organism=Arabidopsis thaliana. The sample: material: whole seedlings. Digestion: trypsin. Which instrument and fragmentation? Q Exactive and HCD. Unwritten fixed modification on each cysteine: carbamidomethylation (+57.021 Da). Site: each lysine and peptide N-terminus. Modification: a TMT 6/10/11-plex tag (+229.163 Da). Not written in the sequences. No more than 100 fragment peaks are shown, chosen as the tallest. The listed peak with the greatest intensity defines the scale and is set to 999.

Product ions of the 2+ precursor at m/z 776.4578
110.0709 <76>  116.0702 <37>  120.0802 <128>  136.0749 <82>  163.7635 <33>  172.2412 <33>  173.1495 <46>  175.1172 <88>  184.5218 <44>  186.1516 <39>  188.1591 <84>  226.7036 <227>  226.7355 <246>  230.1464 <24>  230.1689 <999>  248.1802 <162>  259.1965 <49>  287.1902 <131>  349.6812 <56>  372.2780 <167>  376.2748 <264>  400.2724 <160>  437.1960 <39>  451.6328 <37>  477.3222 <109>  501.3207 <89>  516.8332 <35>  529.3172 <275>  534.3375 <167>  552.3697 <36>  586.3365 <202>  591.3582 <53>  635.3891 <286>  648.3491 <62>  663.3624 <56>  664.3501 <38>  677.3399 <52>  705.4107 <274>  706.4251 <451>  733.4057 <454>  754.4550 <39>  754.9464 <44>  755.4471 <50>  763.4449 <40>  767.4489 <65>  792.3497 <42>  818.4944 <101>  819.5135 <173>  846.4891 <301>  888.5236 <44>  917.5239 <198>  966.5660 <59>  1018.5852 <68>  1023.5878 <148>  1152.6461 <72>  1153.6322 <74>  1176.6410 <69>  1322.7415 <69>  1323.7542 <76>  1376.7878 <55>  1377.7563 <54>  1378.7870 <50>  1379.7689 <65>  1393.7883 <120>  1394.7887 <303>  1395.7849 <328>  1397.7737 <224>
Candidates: {"GLEGFIATGTK": 0.99}
Mods: only the fixed ones
Molecular formula: C65[13C]8H120N14[15N]2O20
Bond coverage: 10 of 10
Precursor neutral mass: 1550.901 Da
Assignments: {"120.08": "F immonium", "230.17": "intact tag", "259.20": "a1", "287.19": "b1", "372.28": "a2", "376.27": "y1", "400.27": "b2", "477.32": "y2", "501.32": "a3", "529.32": "b3", "534.34": "y3", "586.34": "b4", "635.39": "y4", "705.41": "a5", "706.43": "y5", "733.41": "b5", "767.45": "precursor-H2O²⁺", "818.49": "a6", "819.51": "y6", "846.49": "b6", "917.52": "b7", "966.57": "y7", "1018.59": "b8", "1023.59": "y8", "1152.65": "y9", "1153.63": "y9 iso1", "1176.64": "b10"}